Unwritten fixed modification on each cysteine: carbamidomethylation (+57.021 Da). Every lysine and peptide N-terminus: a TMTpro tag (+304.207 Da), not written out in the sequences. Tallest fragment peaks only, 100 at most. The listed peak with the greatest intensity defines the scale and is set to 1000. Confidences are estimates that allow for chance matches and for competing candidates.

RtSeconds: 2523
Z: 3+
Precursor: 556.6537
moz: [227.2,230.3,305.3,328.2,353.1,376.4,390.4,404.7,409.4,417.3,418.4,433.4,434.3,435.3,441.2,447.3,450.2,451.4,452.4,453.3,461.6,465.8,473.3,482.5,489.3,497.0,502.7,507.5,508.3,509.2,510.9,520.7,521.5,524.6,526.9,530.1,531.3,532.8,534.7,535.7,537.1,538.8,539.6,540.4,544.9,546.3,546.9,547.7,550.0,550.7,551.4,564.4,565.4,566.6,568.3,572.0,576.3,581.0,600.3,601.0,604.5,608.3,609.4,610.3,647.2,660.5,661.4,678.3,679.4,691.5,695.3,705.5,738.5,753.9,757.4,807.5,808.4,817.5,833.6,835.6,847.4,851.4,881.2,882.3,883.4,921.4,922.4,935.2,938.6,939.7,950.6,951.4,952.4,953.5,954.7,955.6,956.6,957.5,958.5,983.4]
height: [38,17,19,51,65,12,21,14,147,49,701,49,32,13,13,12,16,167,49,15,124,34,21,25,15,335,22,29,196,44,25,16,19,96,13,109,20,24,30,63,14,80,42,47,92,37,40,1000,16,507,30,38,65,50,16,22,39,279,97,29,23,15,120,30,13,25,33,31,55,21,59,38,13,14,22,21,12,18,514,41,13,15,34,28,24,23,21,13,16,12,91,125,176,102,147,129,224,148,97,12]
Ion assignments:
451.4 → y1
508.3 → y2
609.4 → y3
835.6 → y5
418.4 → y5^2
482.5 → y6^2
546.9 → y7^2
576.3 → b3
705.5 → b4
833.6 → b5
530.1 → b7^2
581.0 → b8^2
409.4 → y5-18^2
600.3 → b9-18^2
550.7 → precursor-18^3
452.4 → y1 isotope
509.2 → y2 isotope
610.3 → y3 isotope
Candidate sequences:
#1 SALEQPETGK, 99%
Precursor error: +0.3 ppm
Explained intensity: 40%
Bond coverage: 6 of 9
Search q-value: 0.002
Protein: Zinc finger CCCH domain-containing protein 4 (ZC3H4, Q9UPT8)
Protein positions: 1194-1203
Organism: Homo sapiens
Residues whose order the peaks leave open: S1-L3, P6-E7

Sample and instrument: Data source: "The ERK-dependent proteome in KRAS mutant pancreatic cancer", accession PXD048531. Material from Homo sapiens was analysed. Urea lysis, reduction/alkylation, LysC/trypsin digestion, TMTpro 16-plex labelling, high-pH RP fractionation (24 proteome fractions; Fe-NTA then TiO2 phosphoenrichment), nanoLC C18 120 min on Orbitrap Fusion Lumos, SPS-MS3 for proteome, HCD MS2 for phosphoproteome. Sample details: material: cultured cells; health: pancreatic ductal adenocarcinoma (KRAS mutant); extract: total peptides (global proteome); multiplexed conditions: SCH772984 1 uM vs vehicle (DMSO), 1 h and 24 h; fraction: 15. Digestion of the proteins employed trypsin. Instrument used: Orbitrap Fusion Lumos. Fragmentation used: CID. Fragment m/z values are accurate only to about 0.5.